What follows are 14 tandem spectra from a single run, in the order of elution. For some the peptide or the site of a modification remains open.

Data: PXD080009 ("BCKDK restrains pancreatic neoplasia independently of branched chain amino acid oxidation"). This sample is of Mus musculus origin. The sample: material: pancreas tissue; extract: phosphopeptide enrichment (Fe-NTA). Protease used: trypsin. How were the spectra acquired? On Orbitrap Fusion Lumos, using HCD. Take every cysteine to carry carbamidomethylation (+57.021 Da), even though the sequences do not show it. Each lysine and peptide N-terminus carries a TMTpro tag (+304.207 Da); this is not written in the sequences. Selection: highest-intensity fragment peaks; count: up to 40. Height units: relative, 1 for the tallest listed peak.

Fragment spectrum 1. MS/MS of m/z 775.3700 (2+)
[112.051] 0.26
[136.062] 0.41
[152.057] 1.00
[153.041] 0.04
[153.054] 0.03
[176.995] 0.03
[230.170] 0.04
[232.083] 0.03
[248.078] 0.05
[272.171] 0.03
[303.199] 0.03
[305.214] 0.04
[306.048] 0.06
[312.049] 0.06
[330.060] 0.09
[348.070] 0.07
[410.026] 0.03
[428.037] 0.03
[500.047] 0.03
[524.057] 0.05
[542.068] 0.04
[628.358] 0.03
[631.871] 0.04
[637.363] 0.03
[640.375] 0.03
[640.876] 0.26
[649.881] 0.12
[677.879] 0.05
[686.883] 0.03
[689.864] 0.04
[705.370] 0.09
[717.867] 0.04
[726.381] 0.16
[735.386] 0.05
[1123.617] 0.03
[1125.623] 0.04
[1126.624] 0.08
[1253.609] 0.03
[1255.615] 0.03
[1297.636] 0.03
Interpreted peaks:
mz,ion
272.171,y2
305.214,intact tag
726.381,precursor-98^2
What it could be:
1) YTEQERS(+79.97)PR (55%)
2) other (45%)
Measured neutral mass: 1548.725 Da

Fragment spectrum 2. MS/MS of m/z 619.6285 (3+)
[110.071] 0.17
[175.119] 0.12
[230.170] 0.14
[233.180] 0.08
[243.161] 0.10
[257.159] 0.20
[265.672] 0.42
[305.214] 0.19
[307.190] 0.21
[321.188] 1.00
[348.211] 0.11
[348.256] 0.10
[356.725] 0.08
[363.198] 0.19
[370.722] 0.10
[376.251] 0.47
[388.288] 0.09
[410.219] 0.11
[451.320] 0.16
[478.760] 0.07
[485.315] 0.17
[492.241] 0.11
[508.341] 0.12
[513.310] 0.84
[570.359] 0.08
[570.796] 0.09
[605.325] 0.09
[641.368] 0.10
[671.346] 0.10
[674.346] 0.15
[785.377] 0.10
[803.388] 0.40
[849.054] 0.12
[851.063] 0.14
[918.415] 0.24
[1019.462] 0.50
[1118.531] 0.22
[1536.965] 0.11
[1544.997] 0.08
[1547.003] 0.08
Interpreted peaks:
mz,ion
110.071,imm. H
175.119,y1
257.159,b2^2
305.214,intact tag
321.188,b3^2
348.256,a1
363.198,y3
370.722,b4^2
376.251,b1
478.760,b6^2
485.315,a2
492.241,y4
513.310,b2
605.325,y5
641.368,b3
674.346,y6-98
803.388,y7-98
918.415,y8-98
1019.462,y9-98
1118.531,y10-98
What it could be:
1) AHQVTDES(+79.97)LESTR (99%)
Calculated mass: 1855.8638 Da
Taxon: Mus musculus
Measured neutral mass: 1855.864 Da
Residues whose order the peaks leave open: T5-D6, E7-S8, S11-T12

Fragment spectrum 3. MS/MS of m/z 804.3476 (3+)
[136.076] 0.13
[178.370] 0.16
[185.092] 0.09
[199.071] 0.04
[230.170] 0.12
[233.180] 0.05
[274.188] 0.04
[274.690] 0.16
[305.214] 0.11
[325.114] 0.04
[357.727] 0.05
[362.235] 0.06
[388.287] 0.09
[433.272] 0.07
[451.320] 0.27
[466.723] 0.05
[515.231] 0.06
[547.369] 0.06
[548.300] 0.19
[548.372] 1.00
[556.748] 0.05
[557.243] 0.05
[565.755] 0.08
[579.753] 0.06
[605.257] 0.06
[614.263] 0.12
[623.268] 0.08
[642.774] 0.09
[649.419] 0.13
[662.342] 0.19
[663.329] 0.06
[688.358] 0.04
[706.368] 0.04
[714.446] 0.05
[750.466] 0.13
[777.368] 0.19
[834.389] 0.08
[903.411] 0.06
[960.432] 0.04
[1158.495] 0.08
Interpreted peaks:
mz,ion
136.076,imm. Y
274.690,y2^2
305.214,intact tag
362.235,b1
433.272,b2
451.320,y1
548.300,b3
548.372,y2
649.419,y3
662.342,b4
750.466,y4
777.368,b5
834.389,b6
903.411,b7-98
960.432,b8-98
What it could be:
1) GADNDGS(+79.97)GSES(+79.97)GYTTPK (35%)
2) GADNDGS(+79.97)GS(+79.97)ESGYTTPK (25%)
3) GADNDGSGS(+79.97)ES(+79.97)GYTTPK (15%)
4) GADNDGS(+79.97)GSESGY(+79.97)TTPK (10%)
The peaks do not settle the modification site.
Taxon: Mus musculus
Measured neutral mass: 2410.021 Da

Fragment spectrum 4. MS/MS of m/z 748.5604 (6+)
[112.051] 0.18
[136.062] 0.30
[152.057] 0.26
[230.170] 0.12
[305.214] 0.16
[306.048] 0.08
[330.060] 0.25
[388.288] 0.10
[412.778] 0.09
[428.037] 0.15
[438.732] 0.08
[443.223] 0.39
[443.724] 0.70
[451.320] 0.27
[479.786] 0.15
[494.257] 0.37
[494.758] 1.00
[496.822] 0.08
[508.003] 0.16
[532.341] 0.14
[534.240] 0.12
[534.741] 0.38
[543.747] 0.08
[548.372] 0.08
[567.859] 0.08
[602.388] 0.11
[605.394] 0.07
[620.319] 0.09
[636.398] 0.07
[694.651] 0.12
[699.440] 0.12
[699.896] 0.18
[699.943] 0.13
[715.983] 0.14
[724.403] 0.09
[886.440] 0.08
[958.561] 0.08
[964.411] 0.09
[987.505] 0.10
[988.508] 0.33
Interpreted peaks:
mz,ion
305.214,intact tag
412.778,b2^2
451.320,y1
479.786,y6^2
496.822,b4^2
532.341,b5^2
567.859,b6^2
636.398,y3
724.403,b9-98^2
958.561,y6
What it could be:
1) SKPAAADS(+79.97)EGEEEEDTAKEKEPPQQGK (85%)
2) other (15%)
Calculated mass: 4485.3231 Da
Taxon: Mus musculus
Measured neutral mass: 4485.319 Da
Residues whose order the peaks leave open: S1-K2, P3-A4, D7-E21, P22-Q24, Q25-G26

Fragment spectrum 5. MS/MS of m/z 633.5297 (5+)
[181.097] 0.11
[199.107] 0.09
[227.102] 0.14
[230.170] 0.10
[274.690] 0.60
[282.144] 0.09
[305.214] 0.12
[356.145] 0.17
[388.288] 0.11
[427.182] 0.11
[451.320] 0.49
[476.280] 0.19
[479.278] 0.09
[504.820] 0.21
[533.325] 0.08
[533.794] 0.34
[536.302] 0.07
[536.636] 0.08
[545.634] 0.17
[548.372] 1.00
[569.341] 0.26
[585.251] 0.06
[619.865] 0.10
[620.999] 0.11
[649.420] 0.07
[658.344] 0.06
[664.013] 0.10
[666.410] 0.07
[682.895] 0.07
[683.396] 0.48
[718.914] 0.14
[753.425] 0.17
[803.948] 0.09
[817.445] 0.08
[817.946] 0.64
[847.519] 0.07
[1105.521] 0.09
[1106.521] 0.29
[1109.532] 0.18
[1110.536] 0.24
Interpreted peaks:
mz,ion
181.097,internal PT-18
199.107,internal PT
227.102,internal EP
274.690,y2^2
305.214,intact tag
356.145,internal EPE
427.182,internal PEEA
451.320,y1
479.278,b2
504.820,b4^2
548.372,y2
569.341,b5^2
585.251,internal PEEAAS
649.420,y3
683.396,b7^2
718.914,b8^2
753.425,b9-98^2
817.946,b10-98^2
847.519,y5
What it could be:
1) SSPKEEVAS(+79.97)EPEEAASPTTPK (90%)
2) SSPKEEVASEPEEAAS(+79.97)PTTPK (5%)
The peaks do not settle the modification site.
Calculated mass: 3162.6155 Da
Taxon: Mus musculus
Measured neutral mass: 3162.612 Da
Residues whose order the peaks leave open: S1-S2, P3-K4, E6-V7, S9-S16, P17-T18

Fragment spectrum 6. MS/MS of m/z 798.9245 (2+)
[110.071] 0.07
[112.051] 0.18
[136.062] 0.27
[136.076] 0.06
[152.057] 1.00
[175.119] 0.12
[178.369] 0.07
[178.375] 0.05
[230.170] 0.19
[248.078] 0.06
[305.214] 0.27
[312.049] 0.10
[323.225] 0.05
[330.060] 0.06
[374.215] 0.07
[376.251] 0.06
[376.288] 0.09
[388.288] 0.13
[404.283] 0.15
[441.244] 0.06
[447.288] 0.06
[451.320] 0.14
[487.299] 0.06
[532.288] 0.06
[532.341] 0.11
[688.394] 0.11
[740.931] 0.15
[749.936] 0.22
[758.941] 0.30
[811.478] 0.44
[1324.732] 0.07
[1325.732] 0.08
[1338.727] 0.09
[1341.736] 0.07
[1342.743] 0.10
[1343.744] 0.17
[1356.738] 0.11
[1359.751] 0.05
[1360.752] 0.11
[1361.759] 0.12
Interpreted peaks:
mz,ion
175.119,y1
305.214,intact tag
374.215,y4
376.288,a1
404.283,b1
487.299,y5
532.341,b2
688.394,b4-98
749.936,precursor-98^2
811.478,y8
What it could be:
1) VQSS(+79.97)PNLLAAGR (90%)
2) VQS(+79.97)SPNLLAAGR (10%)
The peaks do not settle the modification site.
Calculated mass: 1595.8357 Da
Taxon: Mus musculus
Measured neutral mass: 1595.834 Da
Residues whose order the peaks leave open: S3-S4, P5-L7, A9-G11

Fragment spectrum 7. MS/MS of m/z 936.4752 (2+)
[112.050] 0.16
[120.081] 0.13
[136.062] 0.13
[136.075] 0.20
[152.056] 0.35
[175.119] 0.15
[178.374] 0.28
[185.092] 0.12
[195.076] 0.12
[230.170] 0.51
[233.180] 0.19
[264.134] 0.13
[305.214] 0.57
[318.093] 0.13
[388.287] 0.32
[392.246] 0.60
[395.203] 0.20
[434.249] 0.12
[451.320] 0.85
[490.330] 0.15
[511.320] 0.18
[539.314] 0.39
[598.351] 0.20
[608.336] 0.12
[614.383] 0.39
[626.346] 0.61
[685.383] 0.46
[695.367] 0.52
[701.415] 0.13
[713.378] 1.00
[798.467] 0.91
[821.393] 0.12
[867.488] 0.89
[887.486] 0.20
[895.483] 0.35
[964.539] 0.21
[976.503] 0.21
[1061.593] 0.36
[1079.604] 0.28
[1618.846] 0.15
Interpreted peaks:
mz,ion
120.081,imm. F
136.075,imm. Y
185.092,internal SP
305.214,intact tag
392.246,b1
434.249,y5-98^2
451.320,y1
511.320,a2
539.314,b2
598.351,a3
608.336,b3-18
614.383,y2
626.346,b3
685.383,a4
695.367,b4-18
701.415,y3
713.378,b4
798.467,y4
867.488,y5-98
887.486,precursor-98^2
964.539,y6-98
976.503,b7-98
1061.593,y7-98
What it could be:
1) SFSSPPS(+79.97)PSYK (99%)
Calculated mass: 1870.9363 Da
Taxon: Mus musculus
Measured neutral mass: 1870.936 Da
Residues whose order the peaks leave open: P5-S7

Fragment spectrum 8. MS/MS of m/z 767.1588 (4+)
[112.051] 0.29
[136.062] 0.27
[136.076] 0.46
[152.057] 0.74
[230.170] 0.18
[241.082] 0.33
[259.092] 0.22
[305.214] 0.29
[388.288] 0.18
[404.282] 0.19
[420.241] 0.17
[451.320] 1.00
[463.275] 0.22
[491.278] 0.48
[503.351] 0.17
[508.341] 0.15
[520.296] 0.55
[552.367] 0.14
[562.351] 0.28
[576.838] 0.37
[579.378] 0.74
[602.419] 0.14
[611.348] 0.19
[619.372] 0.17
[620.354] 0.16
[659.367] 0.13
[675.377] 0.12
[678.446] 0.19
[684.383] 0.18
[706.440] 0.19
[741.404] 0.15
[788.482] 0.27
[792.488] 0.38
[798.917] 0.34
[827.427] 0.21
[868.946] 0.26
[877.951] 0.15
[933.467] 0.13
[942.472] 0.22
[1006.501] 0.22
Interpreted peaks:
mz,ion
136.076,imm. Y
305.214,intact tag
404.282,b1
451.320,y1
463.275,b6^2
503.351,b2
520.296,b7^2
562.351,y2-17
576.838,b8^2
579.378,y2
602.419,b3
611.348,b9-18^2
620.354,b9^2
675.377,b10-18^2
678.446,y3
684.383,b10^2
741.404,b11^2
788.482,b5
792.488,y4
798.917,b12^2
827.427,b13^2
868.946,b14-18^2
877.951,b14^2
933.467,b15-18^2
942.472,b15^2
1006.501,b16^2
What it could be:
1) VVVGEHNLSQNDGTEQYVNVQK (99%)
Calculated mass: 3064.6075 Da
Taxon: Mus musculus
Measured neutral mass: 3064.606 Da
Residues whose order the peaks leave open: G4-E5, Y17-V18

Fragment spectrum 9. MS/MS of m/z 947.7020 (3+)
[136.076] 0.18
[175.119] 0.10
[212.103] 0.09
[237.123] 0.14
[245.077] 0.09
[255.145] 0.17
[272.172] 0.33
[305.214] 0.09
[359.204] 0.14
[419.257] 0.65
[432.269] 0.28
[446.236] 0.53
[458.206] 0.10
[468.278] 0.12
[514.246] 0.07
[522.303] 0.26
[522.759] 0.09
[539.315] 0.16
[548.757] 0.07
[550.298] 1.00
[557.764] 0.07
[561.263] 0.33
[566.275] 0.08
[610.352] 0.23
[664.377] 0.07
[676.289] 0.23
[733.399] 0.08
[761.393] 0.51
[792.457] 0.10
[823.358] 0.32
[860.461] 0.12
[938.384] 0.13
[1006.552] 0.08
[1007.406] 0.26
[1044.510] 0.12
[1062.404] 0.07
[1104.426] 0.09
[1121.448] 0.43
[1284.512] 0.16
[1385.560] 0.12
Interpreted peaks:
mz,ion
136.076,imm. Y
175.119,y1
212.103,internal PN
255.145,y2-17
272.172,y2
305.214,intact tag
359.204,y3
419.257,b1
446.236,y4
522.303,a2
550.298,b2
561.263,y5
676.289,y6
733.399,a4
761.393,b4
823.358,y7
860.461,b5
938.384,y8
1007.406,y9-98
1044.510,b7-98
1121.448,y10-98
1284.512,y11-98
1385.560,y12-98
What it could be:
1) NMPNVS(+79.97)DSETYNS(+79.97)DFDDSSPR (95%)
Calculated mass: 2840.0846 Da
Taxon: Mus musculus
Measured neutral mass: 2840.084 Da
Residues whose order the peaks leave open: P3-N4, S6-S13

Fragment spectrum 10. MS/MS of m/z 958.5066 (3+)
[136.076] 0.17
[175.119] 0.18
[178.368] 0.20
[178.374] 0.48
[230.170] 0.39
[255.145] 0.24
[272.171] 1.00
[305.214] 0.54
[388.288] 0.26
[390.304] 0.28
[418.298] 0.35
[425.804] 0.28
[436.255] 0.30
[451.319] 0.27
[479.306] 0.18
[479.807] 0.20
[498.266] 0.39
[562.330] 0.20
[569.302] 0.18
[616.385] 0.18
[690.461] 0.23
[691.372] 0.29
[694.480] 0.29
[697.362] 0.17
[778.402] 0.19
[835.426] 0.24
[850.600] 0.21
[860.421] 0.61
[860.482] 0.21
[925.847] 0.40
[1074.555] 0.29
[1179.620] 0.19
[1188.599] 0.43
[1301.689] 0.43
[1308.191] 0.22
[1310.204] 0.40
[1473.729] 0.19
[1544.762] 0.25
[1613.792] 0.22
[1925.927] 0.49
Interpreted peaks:
mz,ion
136.076,imm. Y
175.119,y1
255.145,y2-17
272.171,y2
305.214,intact tag
390.304,a1
418.298,b1
425.804,b2^2
498.266,y4
569.302,y5
616.385,b6-98^2
697.362,y6
778.402,b9-17^2
850.600,b2
860.421,y7
925.847,precursor-98^3
1074.555,y9
1179.620,b16-18^2
1188.599,y10
1301.689,y11
1473.729,y13
1544.762,y14
1613.792,y15-98
1925.927,y18-98
What it could be:
1) IKPSQS(+79.97)AGDINTIYQAPEPR (75%)
2) IKPS(+79.97)QSAGDINTIYQAPEPR (25%)
The peaks do not settle the modification site.
Taxon: Mus musculus
Measured neutral mass: 2872.498 Da

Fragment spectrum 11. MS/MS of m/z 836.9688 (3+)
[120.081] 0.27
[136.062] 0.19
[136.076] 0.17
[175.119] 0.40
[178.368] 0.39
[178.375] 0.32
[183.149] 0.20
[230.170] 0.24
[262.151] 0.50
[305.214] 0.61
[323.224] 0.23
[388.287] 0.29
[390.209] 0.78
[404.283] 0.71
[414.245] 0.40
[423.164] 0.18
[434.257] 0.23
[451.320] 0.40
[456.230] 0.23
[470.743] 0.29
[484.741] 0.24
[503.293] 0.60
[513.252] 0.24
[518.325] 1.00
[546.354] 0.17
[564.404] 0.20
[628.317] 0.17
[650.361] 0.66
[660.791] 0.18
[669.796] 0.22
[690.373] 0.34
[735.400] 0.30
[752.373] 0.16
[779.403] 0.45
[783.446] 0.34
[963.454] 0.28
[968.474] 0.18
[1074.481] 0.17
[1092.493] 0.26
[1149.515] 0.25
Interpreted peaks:
mz,ion
175.119,y1
262.151,y2
305.214,intact tag
What it could be:
1) AM(+15.99)QDS(+79.97)PEEEECGEMGS(+79.97)SR (30%)
2) AMQDS(+79.97)PEEEECGEM(+15.99)GS(+79.97)SR (25%)
3) other (45%)
The peaks do not settle the modification site.
Measured neutral mass: 2507.885 Da

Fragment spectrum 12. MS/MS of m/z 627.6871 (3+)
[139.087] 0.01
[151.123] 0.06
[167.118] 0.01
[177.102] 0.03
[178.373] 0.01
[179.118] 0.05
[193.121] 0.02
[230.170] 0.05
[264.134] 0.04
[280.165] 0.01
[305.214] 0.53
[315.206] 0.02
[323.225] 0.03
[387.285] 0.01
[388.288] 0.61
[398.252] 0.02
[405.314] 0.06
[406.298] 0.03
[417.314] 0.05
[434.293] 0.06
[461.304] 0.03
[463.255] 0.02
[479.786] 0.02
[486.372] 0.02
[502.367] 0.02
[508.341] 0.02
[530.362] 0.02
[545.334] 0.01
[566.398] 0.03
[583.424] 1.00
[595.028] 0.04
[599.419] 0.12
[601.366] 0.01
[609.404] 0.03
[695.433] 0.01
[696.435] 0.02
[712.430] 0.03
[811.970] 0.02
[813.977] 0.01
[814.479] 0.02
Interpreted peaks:
mz,ion
305.214,intact tag
315.206,b3-98^2
434.293,y1-17
479.786,b6-98^2
508.341,y2
595.028,precursor-98^3
712.430,y4
What it could be:
1) RVS(+79.97)LSEIGFGK (70%)
2) RVSLS(+79.97)EIGFGK (20%)
The peaks do not settle the modification site.
Taxon: Mus musculus
Measured neutral mass: 1880.039 Da

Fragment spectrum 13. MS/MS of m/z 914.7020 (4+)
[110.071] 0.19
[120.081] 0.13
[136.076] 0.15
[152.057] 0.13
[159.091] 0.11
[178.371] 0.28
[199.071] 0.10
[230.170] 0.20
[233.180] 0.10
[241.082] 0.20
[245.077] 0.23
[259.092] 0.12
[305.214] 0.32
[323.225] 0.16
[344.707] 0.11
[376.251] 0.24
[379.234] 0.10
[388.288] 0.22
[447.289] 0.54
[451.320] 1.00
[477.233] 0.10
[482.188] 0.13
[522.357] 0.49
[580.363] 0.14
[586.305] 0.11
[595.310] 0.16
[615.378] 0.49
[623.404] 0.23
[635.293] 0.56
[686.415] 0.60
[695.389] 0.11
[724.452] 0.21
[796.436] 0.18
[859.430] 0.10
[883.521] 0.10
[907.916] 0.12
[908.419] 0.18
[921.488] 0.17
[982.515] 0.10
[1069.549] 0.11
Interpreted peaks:
mz,ion
110.071,imm. H
136.076,imm. Y
159.091,imm. W
305.214,intact tag
344.707,b4-98^2
379.234,internal PPLA
451.320,y1
580.363,y2
586.305,b9-98^2
635.293,b9^2
695.389,y3
796.436,y4
907.916,b14^2
908.419,b14^2 isotope
921.488,y14^2
982.515,y5
1069.549,y6
What it could be:
1) GTRS(+79.97)PSPSDPDYGLPPLAGHSLSWTDEK (70%)
2) GTRSPS(+79.97)PSDPDYGLPPLAGHSLSWTDEK (10%)
3) GT(+79.97)RSPSPSDPDYGLPPLAGHSLSWTDEK (10%)
The peaks do not settle the modification site.
Taxon: Mus musculus
Measured neutral mass: 3654.779 Da

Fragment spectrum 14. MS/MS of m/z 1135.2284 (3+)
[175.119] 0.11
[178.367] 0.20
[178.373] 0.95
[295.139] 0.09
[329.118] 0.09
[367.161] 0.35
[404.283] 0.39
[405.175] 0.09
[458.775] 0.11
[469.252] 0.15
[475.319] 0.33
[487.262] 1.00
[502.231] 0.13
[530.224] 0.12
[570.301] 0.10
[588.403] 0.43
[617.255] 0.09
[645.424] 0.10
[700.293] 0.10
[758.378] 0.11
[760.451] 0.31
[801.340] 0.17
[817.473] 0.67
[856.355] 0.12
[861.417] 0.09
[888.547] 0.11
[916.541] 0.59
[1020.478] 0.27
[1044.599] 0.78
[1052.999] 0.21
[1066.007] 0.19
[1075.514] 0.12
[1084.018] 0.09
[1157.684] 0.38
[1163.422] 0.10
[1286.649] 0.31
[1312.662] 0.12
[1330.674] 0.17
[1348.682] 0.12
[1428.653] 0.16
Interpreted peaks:
mz,ion
175.119,y1
367.161,internal PPGD
404.283,b1
469.252,y5-18
475.319,b2
487.262,y5
530.224,internal PPGDY
570.301,y6-98
588.403,b3
617.255,internal PPGDYS
645.424,b4
758.378,y8-98
760.451,b5
817.473,b6
856.355,y8
888.547,a7
916.541,b7
1044.599,b8
1157.684,b9
1330.674,y14-98
1428.653,y14
What it could be:
1) VALGDGVQLPPGDYSTTPGGTLFSTT(+79.97)PGGTR (80%)
2) other (20%)
Measured neutral mass: 3402.663 Da